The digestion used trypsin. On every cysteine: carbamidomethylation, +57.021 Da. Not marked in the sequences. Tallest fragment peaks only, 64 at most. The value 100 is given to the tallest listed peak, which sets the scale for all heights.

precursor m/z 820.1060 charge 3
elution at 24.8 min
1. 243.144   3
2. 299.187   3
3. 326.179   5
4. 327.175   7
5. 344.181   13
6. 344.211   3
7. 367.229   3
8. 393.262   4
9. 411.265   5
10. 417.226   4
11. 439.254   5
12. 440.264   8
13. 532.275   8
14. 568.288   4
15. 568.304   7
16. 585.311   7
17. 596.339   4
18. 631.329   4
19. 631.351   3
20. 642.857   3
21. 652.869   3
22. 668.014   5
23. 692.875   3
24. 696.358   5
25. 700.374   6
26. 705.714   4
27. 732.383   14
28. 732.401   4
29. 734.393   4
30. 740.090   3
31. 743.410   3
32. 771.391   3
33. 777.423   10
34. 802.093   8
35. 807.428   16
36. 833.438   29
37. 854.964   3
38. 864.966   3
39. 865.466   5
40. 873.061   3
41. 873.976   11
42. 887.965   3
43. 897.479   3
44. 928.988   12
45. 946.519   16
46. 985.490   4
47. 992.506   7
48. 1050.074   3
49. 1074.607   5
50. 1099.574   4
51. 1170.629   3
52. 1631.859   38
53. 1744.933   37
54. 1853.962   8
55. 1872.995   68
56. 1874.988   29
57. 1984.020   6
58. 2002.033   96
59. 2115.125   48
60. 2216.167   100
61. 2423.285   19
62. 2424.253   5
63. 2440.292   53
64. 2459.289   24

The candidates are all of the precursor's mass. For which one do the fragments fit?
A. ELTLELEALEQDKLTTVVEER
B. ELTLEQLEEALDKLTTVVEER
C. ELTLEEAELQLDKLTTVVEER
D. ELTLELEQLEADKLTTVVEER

Which one? B, ELTLEQLEEALDKLTTVVEER.

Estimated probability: 0.99
Marked peaks: [(2216.167, "y19"), (2002.033, "y17"), (1872.995, "y16"), (2115.125, "y18"), (1631.859, "y14"), (1744.933, "y15"), (833.438, "y7"), (807.428, "y14-H2O 2+"), (946.519, "y8"), (732.383, "y6"), (344.181, "b3"), (532.275, "y4"), (568.304, "b5-H2O"), (992.506, "y17-H2O 2+"), (1984.020, "y17-H2O"), (696.358, "b6-H2O"), (439.254, "b4-H2O"), (1074.607, "y9"), (1099.574, "y19-H2O 2+"), (705.714, "y18 3+"), (417.226, "y7 2+"), (631.351, "y5"), (642.857, "y11-H2O 2+"), (854.964, "b15-H2O 2+")]